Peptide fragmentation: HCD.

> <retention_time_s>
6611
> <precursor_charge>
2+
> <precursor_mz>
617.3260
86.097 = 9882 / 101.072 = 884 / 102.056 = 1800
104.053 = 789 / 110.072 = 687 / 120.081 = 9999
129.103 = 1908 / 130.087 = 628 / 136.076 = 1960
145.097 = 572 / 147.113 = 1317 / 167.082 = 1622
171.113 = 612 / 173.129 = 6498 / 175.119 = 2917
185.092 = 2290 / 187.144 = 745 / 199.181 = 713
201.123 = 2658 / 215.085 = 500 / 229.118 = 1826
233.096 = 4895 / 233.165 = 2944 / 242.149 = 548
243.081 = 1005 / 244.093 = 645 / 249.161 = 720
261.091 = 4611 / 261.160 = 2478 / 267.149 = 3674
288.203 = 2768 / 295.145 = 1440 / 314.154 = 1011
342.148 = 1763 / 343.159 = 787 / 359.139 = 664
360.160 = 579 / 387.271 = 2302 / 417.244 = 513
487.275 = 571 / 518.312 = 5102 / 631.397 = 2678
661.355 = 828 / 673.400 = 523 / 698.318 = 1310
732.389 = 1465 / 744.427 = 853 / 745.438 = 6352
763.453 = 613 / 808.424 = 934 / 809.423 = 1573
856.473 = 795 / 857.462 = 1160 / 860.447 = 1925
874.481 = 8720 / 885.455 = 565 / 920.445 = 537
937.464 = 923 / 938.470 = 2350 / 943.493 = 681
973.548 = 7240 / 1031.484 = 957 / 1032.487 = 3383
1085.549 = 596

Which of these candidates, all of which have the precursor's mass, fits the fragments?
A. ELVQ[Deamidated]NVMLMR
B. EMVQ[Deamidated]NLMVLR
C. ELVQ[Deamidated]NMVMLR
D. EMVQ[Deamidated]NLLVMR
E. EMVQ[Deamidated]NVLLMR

Answer B: EMVQ[Deamidated]NLMVLR.

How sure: very high, 99%
Fragment matches: 86.10 (imm. L/I) | 102.06 (a1) | 104.05 (imm. M) | 175.12 (y1) | 201.12 (internal VQ[Deamidated]-CO) | 229.12 (internal VQ[Deamidated]) | 233.10 (a2) | 243.08 (b2-H2O) | 244.09 (internal Q[Deamidated]N) | 261.09 (b2) | 288.20 (y2) | 342.15 (b3-H2O) | 343.16 (internal VQ[Deamidated]N) | 360.16 (b3) | 387.27 (y3) | 487.28 (y8 2+) | 518.31 (y4) | 631.40 (y5) | 698.32 (b6-H2O) | 745.44 (y6) | 857.46 (y7-NH3) | 874.48 (y7) | 973.55 (y8)